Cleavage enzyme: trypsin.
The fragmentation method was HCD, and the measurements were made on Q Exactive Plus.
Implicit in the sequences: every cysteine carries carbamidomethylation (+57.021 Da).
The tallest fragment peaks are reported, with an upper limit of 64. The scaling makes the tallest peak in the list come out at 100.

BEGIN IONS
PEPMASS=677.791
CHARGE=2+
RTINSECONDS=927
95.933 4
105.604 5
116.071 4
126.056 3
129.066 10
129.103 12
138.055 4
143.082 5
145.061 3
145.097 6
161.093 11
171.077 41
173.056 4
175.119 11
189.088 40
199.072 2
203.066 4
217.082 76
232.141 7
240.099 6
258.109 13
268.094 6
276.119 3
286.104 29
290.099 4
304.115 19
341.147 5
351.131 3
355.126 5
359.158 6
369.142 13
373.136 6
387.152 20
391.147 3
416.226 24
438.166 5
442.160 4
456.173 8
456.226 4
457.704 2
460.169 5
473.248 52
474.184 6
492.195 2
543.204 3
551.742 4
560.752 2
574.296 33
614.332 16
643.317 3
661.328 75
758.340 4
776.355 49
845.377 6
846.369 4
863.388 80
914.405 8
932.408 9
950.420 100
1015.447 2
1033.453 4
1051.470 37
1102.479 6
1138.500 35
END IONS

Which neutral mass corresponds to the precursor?
1353.567 Da, from (m/z − 1.00728) × 2.

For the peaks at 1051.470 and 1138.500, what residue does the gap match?
The gap equals 87.030 and corresponds to serine (S), which has a residue mass of 87.032.

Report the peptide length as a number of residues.
Peptide length = 14 residues.

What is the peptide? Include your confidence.
- TDSTSSN[Deamidated]STGPSGR (99%)

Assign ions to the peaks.
ion	m/z
int(SG)	145.061
y1	175.119
a2	189.088
b2-H2O	199.072
int(DS)	203.066
b2	217.082
y2	232.141
a3	276.119
b3-H2O	286.104
int(SSN[Deamidated])	290.099
b3	304.115
b4-H2O	387.152
int(DSTS)	391.147
y4	416.226
y5-NH3	456.226
y5	473.248
b5-H2O	474.184
b5	492.195
y12-H2O(2+)	560.752
y6	574.296
y7-H2O	643.317
y7	661.328
y8-H2O	758.340
y8	776.355
y9-H2O	845.377
y9-NH3	846.369
y9	863.388
y10-H2O	932.408
y10	950.420
y11-H2O	1033.453
y11	1051.470
y12	1138.500

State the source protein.
G protein-regulated inducer of neurite outgrowth 1 (Gprin1, Q3UNH4), residues 343 to 356.

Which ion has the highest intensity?
Identity of m/z 950.420: y10 - the last 10 residues (SSNSTGPSGR), charge 1+.

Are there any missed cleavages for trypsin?
Zero.

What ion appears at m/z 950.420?
m/z 950.420 = y10; the last 10 residues (SSNSTGPSGR), charge 1+.